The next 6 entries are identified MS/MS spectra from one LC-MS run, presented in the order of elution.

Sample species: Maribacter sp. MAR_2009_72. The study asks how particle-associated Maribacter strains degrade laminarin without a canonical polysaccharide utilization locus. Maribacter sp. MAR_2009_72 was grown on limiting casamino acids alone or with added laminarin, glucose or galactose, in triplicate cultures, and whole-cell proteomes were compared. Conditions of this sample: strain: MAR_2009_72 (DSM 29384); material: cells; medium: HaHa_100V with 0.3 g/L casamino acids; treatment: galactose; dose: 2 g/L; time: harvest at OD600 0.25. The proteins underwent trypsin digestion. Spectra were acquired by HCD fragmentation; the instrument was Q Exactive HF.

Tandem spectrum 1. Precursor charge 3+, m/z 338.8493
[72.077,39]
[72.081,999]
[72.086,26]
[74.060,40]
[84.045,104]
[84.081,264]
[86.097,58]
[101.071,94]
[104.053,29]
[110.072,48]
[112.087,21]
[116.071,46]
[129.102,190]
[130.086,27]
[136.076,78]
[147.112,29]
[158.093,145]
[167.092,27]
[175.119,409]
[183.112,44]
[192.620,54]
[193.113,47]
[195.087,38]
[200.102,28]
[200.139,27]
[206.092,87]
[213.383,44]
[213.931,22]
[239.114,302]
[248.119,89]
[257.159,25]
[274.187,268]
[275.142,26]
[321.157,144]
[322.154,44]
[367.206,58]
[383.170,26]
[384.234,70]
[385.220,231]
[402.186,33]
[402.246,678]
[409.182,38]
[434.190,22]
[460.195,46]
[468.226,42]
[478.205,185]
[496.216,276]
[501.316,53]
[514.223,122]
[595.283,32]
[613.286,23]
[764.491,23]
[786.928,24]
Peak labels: {"Imm-V": 72.081, "y3": 402.246, "y1": 175.119, "b2": 239.114, "b5-H2O": 496.216, "y2": 274.187, "y3-NH3": 385.220, "y1-NH3": 158.093, "b5": 514.223, "Imm-Q-NH3": 84.045, "Imm-Q": 101.071, "y3-H2O": 384.234, "y4": 501.316, "Imm-H": 110.072, "y3-NH3²⁺": 193.113, "b3-H2O": 322.154, "a1": 74.060, "b4-H2O": 409.182, "b6-H2O": 595.283, "y2-NH3": 257.159, "Imm-R-NH3": 112.087}
Call: THTSSVQVR (prob. 99%)
Residues the ladder does not order: T1-H2, T3-S5

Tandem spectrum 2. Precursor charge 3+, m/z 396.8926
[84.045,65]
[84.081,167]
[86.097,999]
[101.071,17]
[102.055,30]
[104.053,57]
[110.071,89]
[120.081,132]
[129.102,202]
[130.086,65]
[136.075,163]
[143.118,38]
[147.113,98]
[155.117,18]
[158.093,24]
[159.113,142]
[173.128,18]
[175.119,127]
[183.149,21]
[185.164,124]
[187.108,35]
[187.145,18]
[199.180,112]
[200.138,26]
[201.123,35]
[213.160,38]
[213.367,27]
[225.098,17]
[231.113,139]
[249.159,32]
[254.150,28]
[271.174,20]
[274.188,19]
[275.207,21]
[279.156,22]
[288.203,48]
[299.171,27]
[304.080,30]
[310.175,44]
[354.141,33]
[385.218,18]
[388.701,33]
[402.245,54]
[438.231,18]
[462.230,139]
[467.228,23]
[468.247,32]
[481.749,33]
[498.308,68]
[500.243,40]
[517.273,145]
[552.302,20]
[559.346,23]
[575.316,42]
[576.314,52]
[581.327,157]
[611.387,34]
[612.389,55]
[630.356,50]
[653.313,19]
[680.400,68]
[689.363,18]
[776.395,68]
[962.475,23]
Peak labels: {"Imm-L/I": 86.097, "y1-H2O": 129.102, "Imm-K-NH3": 84.081, "Imm-Y": 136.075, "a2": 199.180, "y1": 147.113, "Imm-H": 110.071, "y6": 776.395, "y1-NH3": 130.086, "Imm-E-H2O": 84.045, "y2": 310.175, "internal SHE": 354.141, "y6²⁺": 388.701, "y8²⁺": 481.749, "Imm-E": 102.055, "y4": 552.302, "y7²⁺": 438.231, "y5": 689.363}
Call: IISVSHEIYK (prob. 99%)
Residues the ladder does not order: E7-I8

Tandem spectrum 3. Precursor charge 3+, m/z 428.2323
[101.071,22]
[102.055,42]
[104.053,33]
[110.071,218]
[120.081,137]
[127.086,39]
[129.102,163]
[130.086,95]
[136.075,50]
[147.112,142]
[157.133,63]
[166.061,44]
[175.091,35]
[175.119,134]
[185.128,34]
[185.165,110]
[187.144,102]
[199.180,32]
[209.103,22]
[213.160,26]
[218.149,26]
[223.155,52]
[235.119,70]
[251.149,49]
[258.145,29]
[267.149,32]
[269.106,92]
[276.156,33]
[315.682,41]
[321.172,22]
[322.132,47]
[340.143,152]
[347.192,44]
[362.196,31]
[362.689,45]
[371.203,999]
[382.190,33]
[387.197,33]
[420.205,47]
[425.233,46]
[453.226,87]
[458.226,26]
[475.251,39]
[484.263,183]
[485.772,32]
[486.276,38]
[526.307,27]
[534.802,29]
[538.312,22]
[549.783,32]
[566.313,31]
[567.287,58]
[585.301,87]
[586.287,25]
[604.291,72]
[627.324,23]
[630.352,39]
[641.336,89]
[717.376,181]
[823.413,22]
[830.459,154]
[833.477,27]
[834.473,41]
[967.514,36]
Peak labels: {"Imm-H": 110.071, "y8²⁺": 484.263, "y6": 717.376, "y1-H2O": 129.102, "y7": 830.459, "internal AMH": 340.143, "y1": 147.112, "y1-NH3": 130.086, "y10²⁺": 585.301, "b4": 453.226, "y5": 604.291, "a2": 157.133, "a4": 425.233, "y3": 347.192, "Imm-E": 102.055, "y4": 475.251, "y8": 967.514, "b2": 185.128, "internal MHI": 382.190, "y2": 276.156, "Imm-M": 104.053, "y9²⁺": 549.783, "b5": 566.313, "y2-H2O": 258.145, "y4-NH3": 458.226, "y5-H2O": 586.287, "Imm-Q": 101.071, "a5": 538.312}
Call: IAMHIIEQAEK (prob. 99%)
Residues the ladder does not order: none

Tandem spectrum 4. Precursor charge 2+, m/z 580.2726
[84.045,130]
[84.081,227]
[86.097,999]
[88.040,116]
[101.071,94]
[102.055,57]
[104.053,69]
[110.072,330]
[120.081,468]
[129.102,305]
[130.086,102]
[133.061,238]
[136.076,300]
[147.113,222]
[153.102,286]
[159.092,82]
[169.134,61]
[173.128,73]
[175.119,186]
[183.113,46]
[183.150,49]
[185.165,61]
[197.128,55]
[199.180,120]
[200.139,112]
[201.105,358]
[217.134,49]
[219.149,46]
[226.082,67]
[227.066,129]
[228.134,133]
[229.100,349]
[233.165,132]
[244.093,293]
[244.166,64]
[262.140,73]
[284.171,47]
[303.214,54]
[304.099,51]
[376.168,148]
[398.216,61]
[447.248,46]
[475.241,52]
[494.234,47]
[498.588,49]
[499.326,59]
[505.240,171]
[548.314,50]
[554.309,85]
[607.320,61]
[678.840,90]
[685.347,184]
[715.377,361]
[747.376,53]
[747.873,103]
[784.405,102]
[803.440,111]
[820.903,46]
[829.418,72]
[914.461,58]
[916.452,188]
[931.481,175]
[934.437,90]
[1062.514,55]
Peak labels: {"Imm-L/I": 86.097, "y6": 715.377, "y1-H2O": 129.102, "b2": 244.093, "Imm-K-NH3": 84.081, "y1": 147.113, "y8": 916.452, "y4": 505.240, "Imm-Q-NH3": 84.045, "b2-NH3": 227.066, "a1": 88.040, "y1-NH3": 130.086, "Imm-Q": 101.071, "Imm-W": 159.092, "y2": 262.140, "y7": 829.418, "b2-H2O": 226.082}
Call: DQSNPLGWDK (prob. 99%)
Residues the ladder does not order: D1-Q2, P5-L6, G7-W8

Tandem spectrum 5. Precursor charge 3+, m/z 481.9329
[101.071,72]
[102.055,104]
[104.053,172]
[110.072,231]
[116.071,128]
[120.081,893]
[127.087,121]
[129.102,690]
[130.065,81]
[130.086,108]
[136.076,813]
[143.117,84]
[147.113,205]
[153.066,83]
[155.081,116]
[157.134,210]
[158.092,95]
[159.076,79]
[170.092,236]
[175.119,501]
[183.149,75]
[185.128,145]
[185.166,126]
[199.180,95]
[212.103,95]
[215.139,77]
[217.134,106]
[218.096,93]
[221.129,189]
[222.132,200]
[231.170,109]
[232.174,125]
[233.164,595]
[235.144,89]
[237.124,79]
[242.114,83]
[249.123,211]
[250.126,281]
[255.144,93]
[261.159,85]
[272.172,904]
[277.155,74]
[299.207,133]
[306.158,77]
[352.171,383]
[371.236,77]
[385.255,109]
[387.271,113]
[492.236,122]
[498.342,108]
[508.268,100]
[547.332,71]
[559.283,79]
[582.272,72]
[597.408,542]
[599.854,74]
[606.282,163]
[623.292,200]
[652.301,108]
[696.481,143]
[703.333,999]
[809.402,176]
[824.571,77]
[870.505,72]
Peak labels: {"y5": 597.408, "y1": 175.119, "Imm-M": 104.053, "y6": 696.481, "y5²⁺": 299.207, "y3": 387.271, "y1-NH3": 158.092, "a2": 218.096, "y7": 824.571, "y11²⁺": 599.854}
Call: NMGDAMKVPIIVR (prob. 99%)
Residues the ladder does not order: N1-M2, G3-M6, P9-I10, I11-V12

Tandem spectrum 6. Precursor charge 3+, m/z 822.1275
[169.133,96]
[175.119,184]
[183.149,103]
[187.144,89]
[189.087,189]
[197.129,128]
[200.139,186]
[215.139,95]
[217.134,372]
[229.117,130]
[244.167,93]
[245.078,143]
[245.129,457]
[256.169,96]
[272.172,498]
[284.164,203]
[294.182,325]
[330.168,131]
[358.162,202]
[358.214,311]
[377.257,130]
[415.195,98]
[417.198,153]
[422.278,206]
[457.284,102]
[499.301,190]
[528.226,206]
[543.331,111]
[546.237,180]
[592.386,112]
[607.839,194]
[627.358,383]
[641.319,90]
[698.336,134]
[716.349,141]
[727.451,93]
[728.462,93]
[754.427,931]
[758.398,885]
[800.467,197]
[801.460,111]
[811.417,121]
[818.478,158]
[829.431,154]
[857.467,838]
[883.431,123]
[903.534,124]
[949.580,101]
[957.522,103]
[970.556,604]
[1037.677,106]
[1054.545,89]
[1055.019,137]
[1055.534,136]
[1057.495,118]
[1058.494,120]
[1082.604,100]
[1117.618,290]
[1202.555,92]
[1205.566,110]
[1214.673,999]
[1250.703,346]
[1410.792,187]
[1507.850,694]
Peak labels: {"y10": 1214.673, "y13²⁺": 754.427, "y6": 758.398, "y7": 857.467, "y13": 1507.850, "y8": 970.556, "y2": 272.172, "internal PF": 245.129, "y5": 627.358, "internal PF-CO": 217.134, "b12": 1250.703, "internal PPV": 294.182, "internal PFL": 358.214, "y9": 1117.618, "b5-H2O": 528.226, "internal KPPV": 422.278, "b3-H2O": 284.164, "internal IDE": 358.162, "y10²⁺": 607.839, "y4": 499.301, "b2": 189.087, "y12": 1410.792, "y1": 175.119, "b5": 546.237, "y14²⁺": 818.478, "b8": 829.431, "b4": 417.198, "internal DE": 245.078, "b7": 716.349, "b7-H2O": 698.336, "internal TID": 330.168, "internal ID": 229.117, "internal PV": 197.129, "y16²⁺": 903.534, "b8-H2O": 811.417, "b9": 957.522, "internal VPFL": 457.284, "internal PV-CO": 169.133, "internal TI": 215.139, "b6-H2O": 641.319, "internal TI-CO": 187.144}
Call: STIDEIGLKPPVPFLVMQNLPR (prob. 99%)
Residues the ladder does not order: S1-T2, I3-D4, P11-V12, N19-L20